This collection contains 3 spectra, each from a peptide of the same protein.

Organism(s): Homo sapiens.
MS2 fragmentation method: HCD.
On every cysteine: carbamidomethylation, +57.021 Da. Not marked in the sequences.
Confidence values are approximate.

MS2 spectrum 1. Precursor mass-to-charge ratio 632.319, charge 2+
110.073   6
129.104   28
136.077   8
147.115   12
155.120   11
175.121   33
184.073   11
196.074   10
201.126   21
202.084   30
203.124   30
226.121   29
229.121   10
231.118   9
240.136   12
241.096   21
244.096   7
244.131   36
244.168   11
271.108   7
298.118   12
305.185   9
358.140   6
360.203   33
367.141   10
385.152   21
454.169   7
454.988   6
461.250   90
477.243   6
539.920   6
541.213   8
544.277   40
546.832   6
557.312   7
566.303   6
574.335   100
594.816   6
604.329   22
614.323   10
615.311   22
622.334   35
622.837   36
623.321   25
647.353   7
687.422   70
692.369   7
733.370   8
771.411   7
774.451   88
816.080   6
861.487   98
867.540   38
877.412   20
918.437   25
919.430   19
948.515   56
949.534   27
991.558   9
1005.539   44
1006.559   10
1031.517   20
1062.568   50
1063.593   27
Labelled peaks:
175.121 y1+
360.203 y3+
461.250 y4+
574.335 y5+
687.422 y6+
774.451 y7+
861.487 y8+
948.515 y9+
1005.539 y10+
1062.568 y11+
202.084 b3+
557.312 y5-NH3+
566.303 y12-H2O++
594.816 y13-H2O++
184.073 b3-H2O+
241.096 b4-H2O+
298.118 b5-H2O+
385.152 b6-H2O+
623.321 precursor-H2O++
201.126 internal SL
Match: GGSGGSSSLLTNAR
Posterior probability: 0.99

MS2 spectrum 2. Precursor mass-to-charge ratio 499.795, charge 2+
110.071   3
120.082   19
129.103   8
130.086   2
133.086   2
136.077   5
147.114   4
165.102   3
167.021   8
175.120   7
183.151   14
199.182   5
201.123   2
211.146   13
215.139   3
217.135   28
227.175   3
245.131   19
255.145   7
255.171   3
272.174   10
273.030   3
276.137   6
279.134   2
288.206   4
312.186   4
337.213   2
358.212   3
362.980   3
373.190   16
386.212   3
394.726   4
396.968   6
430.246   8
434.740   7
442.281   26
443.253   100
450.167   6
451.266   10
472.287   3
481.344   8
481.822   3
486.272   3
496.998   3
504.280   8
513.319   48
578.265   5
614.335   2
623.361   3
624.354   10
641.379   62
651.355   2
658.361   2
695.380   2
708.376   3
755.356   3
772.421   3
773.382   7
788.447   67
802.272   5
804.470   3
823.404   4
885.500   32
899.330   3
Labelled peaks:
175.120 y1+
272.174 y2+
442.281 y4+
513.319 y5+
641.379 y6+
788.447 y7+
394.726 y7++
885.500 y8+
443.253 y8++
211.146 b2+
358.212 b3+
486.272 b4+
614.335 b6+
255.145 y2-NH3+
624.354 y6-NH3+
386.212 y7-NH3++
434.740 y8-NH3++
183.151 a2+
217.135 internal PF-CO
245.131 internal PF
276.137 internal FQ
373.190 internal PFQ
120.082 F immonium
Match: IPFQAGLPR
Posterior probability: 0.99

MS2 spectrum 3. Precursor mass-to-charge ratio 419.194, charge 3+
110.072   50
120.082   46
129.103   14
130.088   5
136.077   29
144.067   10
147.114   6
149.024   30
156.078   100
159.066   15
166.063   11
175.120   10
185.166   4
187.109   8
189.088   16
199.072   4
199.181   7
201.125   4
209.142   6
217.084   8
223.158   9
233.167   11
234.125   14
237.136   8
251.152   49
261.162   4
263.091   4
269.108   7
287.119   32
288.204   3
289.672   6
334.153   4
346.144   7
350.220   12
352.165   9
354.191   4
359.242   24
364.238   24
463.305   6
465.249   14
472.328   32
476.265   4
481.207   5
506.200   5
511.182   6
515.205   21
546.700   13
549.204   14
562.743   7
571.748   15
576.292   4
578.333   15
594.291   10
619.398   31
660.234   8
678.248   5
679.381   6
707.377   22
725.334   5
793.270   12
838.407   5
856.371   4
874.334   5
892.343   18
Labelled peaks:
156.078 y1+
287.119 y2+
549.204 y4+
678.248 y5+
793.270 y6+
892.343 y7+
515.205 y8++
571.748 y9++
364.238 b3+
463.305 b4+
578.333 b5+
289.672 b5++
707.377 b6+
354.191 b6++
269.108 y2-H2O+
660.234 y5-H2O+
874.334 y7-H2O+
506.200 y8-H2O++
562.743 y9-H2O++
199.181 a2+
679.381 a6+
209.142 internal HV-CO
223.158 internal LH-CO
237.136 internal HV
251.152 internal LH
263.091 internal MM
350.220 internal LHV
352.165 internal HVD
465.249 internal LHVD
481.207 internal HVDE
110.072 H immonium
Match: ILHVDEMMMH
Posterior probability: 0.99

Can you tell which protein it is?
Protein DBF4 homolog B (DBF4B, Q8NFT6).

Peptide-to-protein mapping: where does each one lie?
GGSGGSSSLLTNAR (162-175), ILHVDEMMMH (181-190), IPFQAGLPR (347-355).

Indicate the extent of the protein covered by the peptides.
5% of the sequence (33 out of 615 residues).